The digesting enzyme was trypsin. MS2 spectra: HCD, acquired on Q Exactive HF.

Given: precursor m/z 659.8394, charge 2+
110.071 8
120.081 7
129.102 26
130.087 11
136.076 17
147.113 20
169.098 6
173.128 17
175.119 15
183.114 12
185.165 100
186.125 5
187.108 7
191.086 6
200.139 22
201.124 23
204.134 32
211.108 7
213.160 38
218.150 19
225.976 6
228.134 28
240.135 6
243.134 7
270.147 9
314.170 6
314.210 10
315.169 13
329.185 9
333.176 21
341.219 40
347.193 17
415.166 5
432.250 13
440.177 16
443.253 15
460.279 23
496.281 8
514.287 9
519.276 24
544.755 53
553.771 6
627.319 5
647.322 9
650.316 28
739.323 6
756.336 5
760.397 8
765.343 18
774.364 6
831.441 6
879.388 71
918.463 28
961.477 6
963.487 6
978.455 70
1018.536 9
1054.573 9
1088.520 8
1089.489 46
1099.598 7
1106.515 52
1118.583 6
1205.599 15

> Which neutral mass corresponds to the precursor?
Mass (neutral) 1317.664 Da, computed as (m/z − 1.00728) × 2.

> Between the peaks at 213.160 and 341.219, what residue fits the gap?
Observed 128.059, residue mass 128.059, matched to glutamine (Q).

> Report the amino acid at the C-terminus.
Residue: lysine (K).

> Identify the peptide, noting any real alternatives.
* IVQVNDMSVEGK - near certain, 99%

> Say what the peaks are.
129.102 [y1-18], 130.087 [y1-17], 147.113 [y1], 185.165 [a2], 186.125 [y2-18], 187.108 [y2-17], 200.139 [int. VQ-28], 204.134 [y2], 213.160 [b2], 228.134 [int. VQ], 315.169 [y3-18], 333.176 [y3], 341.219 [b3], 432.250 [y4], 519.276 [y5], 544.755 [y10-18^2+], 650.316 [y6], 765.343 [y7], 879.388 [y8], 978.455 [y9], 1089.489 [y10-17], 1106.515 [y10], 1205.599 [y11]

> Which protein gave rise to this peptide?
Calcium-transporting ATPase (F2P81_014838, A0A6A4SK69), residues 169 to 180 (not unique: other genes encoding it, 2).

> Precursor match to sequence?
Referenced to the computed m/z of 659.8372, the error is +3.3 ppm.

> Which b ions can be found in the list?
b2 and b3.

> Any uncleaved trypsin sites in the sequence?
None present.